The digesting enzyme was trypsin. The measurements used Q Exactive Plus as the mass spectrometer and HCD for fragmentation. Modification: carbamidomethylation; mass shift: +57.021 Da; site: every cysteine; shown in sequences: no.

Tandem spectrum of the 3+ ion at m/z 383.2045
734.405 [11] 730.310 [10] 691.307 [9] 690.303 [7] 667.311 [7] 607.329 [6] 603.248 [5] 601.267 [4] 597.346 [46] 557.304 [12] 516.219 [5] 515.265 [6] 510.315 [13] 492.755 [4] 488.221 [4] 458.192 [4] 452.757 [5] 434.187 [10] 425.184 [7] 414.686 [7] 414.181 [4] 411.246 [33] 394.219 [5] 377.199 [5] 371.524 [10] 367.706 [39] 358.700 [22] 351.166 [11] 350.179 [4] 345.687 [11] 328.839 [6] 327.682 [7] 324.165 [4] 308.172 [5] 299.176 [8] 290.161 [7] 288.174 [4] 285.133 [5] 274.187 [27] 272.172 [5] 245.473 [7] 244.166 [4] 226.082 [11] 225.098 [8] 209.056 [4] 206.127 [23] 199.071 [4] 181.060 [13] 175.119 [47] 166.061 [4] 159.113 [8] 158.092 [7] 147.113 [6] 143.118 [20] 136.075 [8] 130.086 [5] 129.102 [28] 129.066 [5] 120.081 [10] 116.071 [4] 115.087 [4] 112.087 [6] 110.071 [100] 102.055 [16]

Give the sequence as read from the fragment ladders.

Precursor m/z = 383.2045, charge = 3+, neutral mass = 1146.592 Da.

y series, C-terminal residue first, counted from water plus a proton (19.018):
y1 175.119: +156.101 = R
y2 274.187: +99.068 = V
y3 411.246: +137.059 = H
y4 510.315: +99.069 = V
y5 597.346: +87.031 = S
y6 734.405: +137.059 = H
Remaining mass between the last y ion and MH+: 413.19 = a gap, left open

The steps fix <gap 413.19>HSVHVR, where a mass stands for residues that they leave open.

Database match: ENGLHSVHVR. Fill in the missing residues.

413.19 Da is ENGL, whose residues add up to 413.191.
Total: 1146.589 Da calculated, 1146.592 Da from the precursor.

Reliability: confident, 99%
Interpreted peaks:
y1 175.119
y2 274.187
y3 411.246
y3^2+ 206.127
y4 510.315
y5 597.346
y5^2+ 299.176
y6 734.405
y6^2+ 367.706
y8^2+ 452.757
y1-NH3 158.092
y3-NH3 394.219
y6-H2O^2+ 358.700
b2-H2O 226.082
a1 102.055
precursor-H2O^3+ 377.199
int. HS 225.098
int. GLH 308.172
int. HSV 324.165
H immonium 110.071
R-NH3 immonium 112.087